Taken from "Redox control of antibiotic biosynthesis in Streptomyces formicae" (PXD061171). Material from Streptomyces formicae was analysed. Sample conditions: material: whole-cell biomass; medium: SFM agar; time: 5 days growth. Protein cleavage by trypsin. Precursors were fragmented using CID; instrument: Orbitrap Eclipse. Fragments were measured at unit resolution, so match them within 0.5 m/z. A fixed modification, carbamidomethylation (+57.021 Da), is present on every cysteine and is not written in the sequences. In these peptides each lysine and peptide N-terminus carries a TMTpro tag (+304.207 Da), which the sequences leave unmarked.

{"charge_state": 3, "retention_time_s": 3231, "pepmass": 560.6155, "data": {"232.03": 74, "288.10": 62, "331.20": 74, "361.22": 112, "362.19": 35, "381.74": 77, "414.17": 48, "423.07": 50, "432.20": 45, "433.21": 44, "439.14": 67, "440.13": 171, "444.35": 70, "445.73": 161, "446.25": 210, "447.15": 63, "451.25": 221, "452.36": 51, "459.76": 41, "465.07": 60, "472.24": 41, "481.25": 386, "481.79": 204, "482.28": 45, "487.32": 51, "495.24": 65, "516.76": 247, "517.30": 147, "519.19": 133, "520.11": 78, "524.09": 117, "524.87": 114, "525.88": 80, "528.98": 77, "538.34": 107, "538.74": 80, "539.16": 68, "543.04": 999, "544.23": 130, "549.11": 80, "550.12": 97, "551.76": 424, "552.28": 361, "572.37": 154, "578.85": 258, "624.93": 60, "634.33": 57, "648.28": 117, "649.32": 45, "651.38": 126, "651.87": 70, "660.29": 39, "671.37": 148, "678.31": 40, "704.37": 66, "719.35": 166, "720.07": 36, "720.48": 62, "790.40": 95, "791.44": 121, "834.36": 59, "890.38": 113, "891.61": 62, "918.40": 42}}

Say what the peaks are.
361.22 -> y2 +WR | 432.20 -> y3 +A | 519.19 -> y4 +S | 648.28 -> y5 +E | 719.35 -> y6 +A | 790.40 -> y7 +A | 918.40 -> y8 +Q | 459.76 -> y8^2 | 524.09 -> y9^2 +Q | 634.33 -> b3 +EAE | 890.38 -> b5 +QQ | 445.73 -> b5^2 | 481.25 -> b6^2 +A | 516.76 -> b7^2 +A | 624.93 -> b9^2 +ES | 660.29 -> b10^2 +A | 414.17 -> y3-18 | 487.32 -> b2-18 | 472.24 -> b6-18^2 | 572.37 -> b8-18^2 | 651.38 -> b10-18^2 | 362.19 -> y2+i | 649.32 -> y5+i

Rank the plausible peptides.
EAEQQAAESAWR (near certain, 99%)

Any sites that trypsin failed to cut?
Missed sites: 0.

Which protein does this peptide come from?
Ribonuclease 3 (rnc, A0A291QGE3), residues 231 to 242.

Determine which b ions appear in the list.
b3, b5, b6, b7, b9 and b10.